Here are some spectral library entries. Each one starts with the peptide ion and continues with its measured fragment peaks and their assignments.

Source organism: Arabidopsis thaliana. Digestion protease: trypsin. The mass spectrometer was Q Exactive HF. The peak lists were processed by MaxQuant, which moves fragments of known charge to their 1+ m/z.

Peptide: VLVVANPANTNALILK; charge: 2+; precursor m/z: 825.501
1054.6246   100 <y10>
213.1596   52 <b2>
312.2278   49 <b3>
1168.6674   36 <y11>
1239.7050   34 <y12>
383.2610   18
185.1647   16 <a2>
1338.7740   15 <y13>
411.2984   10 <b4>
497.3081   9
260.1967   8 <y2>
270.1807   8 <internal VVA>
886.5389   8 <y8>
199.1441   7 <internal VV>
285.1555   7 <internal VAN>
482.3343   6 <b5>
267.2063   6
480.2766   6
957.5712   6 <y9>
171.1489   5 <internal VV-CO>
772.4938   5 <y7>
795.4344   5
147.1125   5 <y1>
579.3503   5 <b6-NH3>
682.3496   5
1037.6000   5 <y10-NH3>
1250.6791   5
551.3539   4
369.2499   4
384.2258   4 <internal VVAN>
596.3772   4 <b6>
355.2708   4 <y3-H2O>
1150.6426   4
1080.5699   4
373.2793   4 <y3>
398.2397   3
284.1962   3
171.1126   3 <internal VA>
486.3650   3 <y4>
1226.5800   3
557.4010   3 <y5>
671.4451   3 <y6>
1437.8488   3 <y14>
569.2683   3 <internal PANTNA>
778.4159   3
665.3232   3
1248.5631   3
338.2415   3
796.4106   3
452.2858   3
169.0965   2 <internal PA>
454.3386   2 <a5>
381.2041   2
437.3114   2
283.1400   2 <internal ANP>
908.5247   2
964.4938   2
129.1026   2 <y1-H2O>
265.1525   2
120.0811   2
909.4960   2
552.2411   2
136.0757   2
891.4893   2
Confidence: 0.99

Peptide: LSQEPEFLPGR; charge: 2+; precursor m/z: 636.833
815.4416   100 <y7>
120.0810   31 <Imm-F>
329.1919   27 <y3>
964.4714   20
101.0714   17 <Imm-Q>
165.1023   16
944.4827   16
1273.6490   15
311.1701   13 <b3-H2O>
258.1085   12 <internal QE>
458.2237   10 <b4>
129.1023   10
284.0700   9
304.0423   9
301.1870   9 <a3>
1054.5312   9 <y9-H2O>
243.1092   9
173.1286   9 <a2>
747.4060   9
600.3345   8
772.4242   8
589.3464   8 <y5>
308.1068   8
345.1396   8 <internal SQE>
143.1179   8
216.0980   8 <internal SQ>
430.2311   8 <a4>
286.1395   7
276.0471   7
804.4027   7
147.1128   7
375.0790   7
442.2751   7 <y4>
136.0757   6
201.1236   6 <b2>
171.1131   6
175.1191   6 <y1>
110.0717   5
887.4467   5
917.4929   5
244.1652   5
743.4459   5
592.3097   5
1072.5446   5 <y9>
1603.7552   5
230.1132   5 <internal QE-CO>
618.3193   4
921.4528   4
762.4144   4
529.2987   4
877.4459   4
133.0432   4
420.2245   4
240.0973   4 <internal QE-H2O>
161.0378   3
978.4766   3
1124.5194   3
226.0821   3
328.1951   3
1124.5114   3
227.1032   3 <internal EP>
718.3898   3 <y6>
157.1339   3
323.1348   3
Confidence: 0.99

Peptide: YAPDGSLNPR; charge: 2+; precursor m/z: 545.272
855.4309   100 <y8>
758.3782   22 <y7>
136.0757   22 <Imm-Y>
643.3521   19 <y6>
207.1127   16 <a2>
213.0867   10 <internal PD>
1365.7238   9
129.1023   8
1090.5752   7
419.2138   7 <y8-H2O^2+>
235.1079   7 <b2>
147.1126   6
235.1442   6
86.0969   6 <Imm-L/I>
926.4677   5 <y9>
185.0918   5 <internal PD-CO>
1024.5602   5
272.1713   5 <y2>
175.1188   5 <y1>
233.1287   4
110.0716   4
269.1049   4
173.1286   4 <internal SL-CO>
84.0813   4
826.4646   3
130.0865   3
499.2981   3 <y4>
201.1234   3 <internal SL>
244.1657   2
386.2197   2
333.1923   2
586.3296   2 <y5>
531.2568   2
536.2717   2
1534.6881   2
982.5867   2
533.6041   2
419.7090   2 <y8-NH3^2+>
1470.6740   2
558.3409   1
310.1782   1
185.1644   1
748.3760   1
1123.5012   1
255.1448   1 <y2-NH3>
261.1237   1
740.3643   1 <y7-H2O>
104.0532   1
557.3374   1
263.1388   1
120.0813   1
583.3055   1
166.0615   1
141.1027   1
243.1095   1
890.4127   1
714.3492   1
533.9345   1
216.0984   1
631.3135   1
Confidence: 0.99